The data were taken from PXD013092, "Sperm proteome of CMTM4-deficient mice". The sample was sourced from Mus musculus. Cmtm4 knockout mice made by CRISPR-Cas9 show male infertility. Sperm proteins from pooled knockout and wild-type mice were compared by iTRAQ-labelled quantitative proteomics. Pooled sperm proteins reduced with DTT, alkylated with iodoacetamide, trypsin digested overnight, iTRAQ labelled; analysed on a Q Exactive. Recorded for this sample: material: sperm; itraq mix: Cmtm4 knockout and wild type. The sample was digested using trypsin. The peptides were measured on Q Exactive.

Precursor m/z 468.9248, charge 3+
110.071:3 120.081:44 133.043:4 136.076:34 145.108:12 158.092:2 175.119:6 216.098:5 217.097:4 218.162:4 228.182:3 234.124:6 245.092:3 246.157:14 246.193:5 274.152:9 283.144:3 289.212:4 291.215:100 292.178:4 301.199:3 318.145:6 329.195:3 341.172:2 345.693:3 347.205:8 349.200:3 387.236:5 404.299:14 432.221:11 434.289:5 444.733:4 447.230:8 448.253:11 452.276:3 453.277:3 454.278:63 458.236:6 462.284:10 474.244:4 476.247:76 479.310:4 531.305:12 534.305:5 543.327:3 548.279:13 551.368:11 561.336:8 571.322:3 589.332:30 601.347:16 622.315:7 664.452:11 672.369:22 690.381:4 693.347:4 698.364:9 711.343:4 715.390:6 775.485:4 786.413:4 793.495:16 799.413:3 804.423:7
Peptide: [+144.1021]-TTELTNFYK[+144.1021], probability 99%
PTMs: an iTRAQ 4-plex tag on the N-terminus and an iTRAQ 4-plex tag on K9 | Molecular formula: C59[13C]6H101N13[15N]2O19 | Theoretical neutral mass: 1403.7540 Da | Backbone bonds with an ion: 8 of 8 | Measured neutral mass: 1403.753 Da | Stretches of unproven order: none
Fragment annotation:
110.071 3 none
120.081 44 immonium F
133.043 4 none
136.076 34 immonium Y
145.108 12 tag ion
158.092 2 none
175.119 6 none
216.098 5 int. TN
217.097 4 none
218.162 4 a(1)
228.182 3 none
234.124 6 none
245.092 3 none
246.157 14 b(1)
246.193 5 none
274.152 9 none
283.144 3 none
289.212 4 none
291.215 100 y(1)
292.178 4 none
301.199 3 none
318.145 6 none
329.195 3 b(2)-H2O
341.172 2 none
345.693 3 none
347.205 8 b(2)
349.200 3 none
387.236 5 none
404.299 14 none
432.221 11 none
434.289 5 none
444.733 4 none
447.230 8 none
448.253 11 a(3)
452.276 3 none
453.277 3 none
454.278 63 y(2)
458.236 6 b(3)-H2O
462.284 10 none
474.244 4 none
476.247 76 b(3)
479.310 4 none
531.305 12 none
534.305 5 none
543.327 3 none
548.279 13 none
551.368 11 none
561.336 8 a(4)
571.322 3 b(4)-H2O
589.332 30 b(4)
601.347 16 y(3)
622.315 7 none
664.452 11 none
672.369 22 b(5)-H2O
690.381 4 b(5)
693.347 4 none
698.364 9 y(4)-NH3
711.343 4 none
715.390 6 y(4)
775.485 4 none
786.413 4 b(6)-H2O
793.495 16 none
799.413 3 y(5)-NH3
804.423 7 b(6)